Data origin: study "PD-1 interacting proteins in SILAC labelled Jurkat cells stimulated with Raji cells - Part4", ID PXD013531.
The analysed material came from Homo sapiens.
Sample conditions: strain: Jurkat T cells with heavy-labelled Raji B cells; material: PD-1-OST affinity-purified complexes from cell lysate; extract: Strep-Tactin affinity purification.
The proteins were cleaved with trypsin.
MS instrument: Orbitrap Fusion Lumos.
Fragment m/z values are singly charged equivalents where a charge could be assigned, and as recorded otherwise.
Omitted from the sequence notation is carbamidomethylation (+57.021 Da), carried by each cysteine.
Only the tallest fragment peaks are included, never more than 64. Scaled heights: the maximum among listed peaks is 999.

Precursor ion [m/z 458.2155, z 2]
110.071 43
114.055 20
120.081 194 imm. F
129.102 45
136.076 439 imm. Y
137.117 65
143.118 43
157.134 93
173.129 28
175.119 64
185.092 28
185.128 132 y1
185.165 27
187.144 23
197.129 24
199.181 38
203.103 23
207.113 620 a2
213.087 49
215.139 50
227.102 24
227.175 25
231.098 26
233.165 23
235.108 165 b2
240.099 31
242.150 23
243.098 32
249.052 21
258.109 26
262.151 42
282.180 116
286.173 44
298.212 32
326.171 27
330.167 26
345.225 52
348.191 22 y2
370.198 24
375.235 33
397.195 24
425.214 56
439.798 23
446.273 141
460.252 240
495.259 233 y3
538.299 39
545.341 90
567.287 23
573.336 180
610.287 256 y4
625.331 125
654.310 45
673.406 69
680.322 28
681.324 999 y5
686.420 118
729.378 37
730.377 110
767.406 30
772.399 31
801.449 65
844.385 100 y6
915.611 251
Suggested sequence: AYADFYR(+10) (prob. 99%)
Modified residues: a heavy SILAC label on R7
Formula: C37[13C]6H56N6[15N]4O12
Precursor error: +0.3 ppm
From protein: Cytochrome c oxidase subunit 6C (COX6C, P09669)
Position in protein: 48-54
Taxon: Homo sapiens
Precursor neutral mass: 914.416 Da
Order taken from the database: none